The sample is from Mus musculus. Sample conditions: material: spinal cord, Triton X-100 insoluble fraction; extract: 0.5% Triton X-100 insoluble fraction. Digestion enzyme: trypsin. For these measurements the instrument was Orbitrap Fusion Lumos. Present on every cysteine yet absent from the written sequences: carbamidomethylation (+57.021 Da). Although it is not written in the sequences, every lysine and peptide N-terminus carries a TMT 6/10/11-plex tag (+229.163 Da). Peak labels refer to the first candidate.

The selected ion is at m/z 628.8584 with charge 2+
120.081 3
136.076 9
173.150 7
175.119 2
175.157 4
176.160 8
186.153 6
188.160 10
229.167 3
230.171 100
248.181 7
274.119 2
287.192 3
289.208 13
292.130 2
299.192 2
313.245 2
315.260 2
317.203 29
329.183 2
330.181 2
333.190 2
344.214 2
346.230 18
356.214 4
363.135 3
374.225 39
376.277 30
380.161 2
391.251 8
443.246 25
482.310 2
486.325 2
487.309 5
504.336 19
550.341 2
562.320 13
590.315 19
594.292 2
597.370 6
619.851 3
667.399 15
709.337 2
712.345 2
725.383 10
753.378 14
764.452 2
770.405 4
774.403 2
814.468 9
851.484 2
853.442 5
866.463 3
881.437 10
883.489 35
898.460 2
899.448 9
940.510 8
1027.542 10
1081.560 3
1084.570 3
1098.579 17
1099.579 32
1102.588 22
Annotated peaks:
- 376.277: y1 +K
- 550.341: y3 +SS
- 287.192: b1 +G
- 594.292: b3 +CF
- 881.437: b6 +ISS
- 853.442: a6
- 619.851: precursor-H2O²⁺
- 120.081: imm(F)
- 230.171: whole tag
Top candidate: GCFISSK (prob. 0.90)
Modifications: only the fixed ones
Molecular formula: C50[13C]8H95N11[15N]2O15S
Monoisotopic mass: 1255.7000 Da
From protein: Junctional adhesion molecule C (Jam3, Q9D8B7)
Species: Mus musculus
Residues the ladder does not order: C2-F3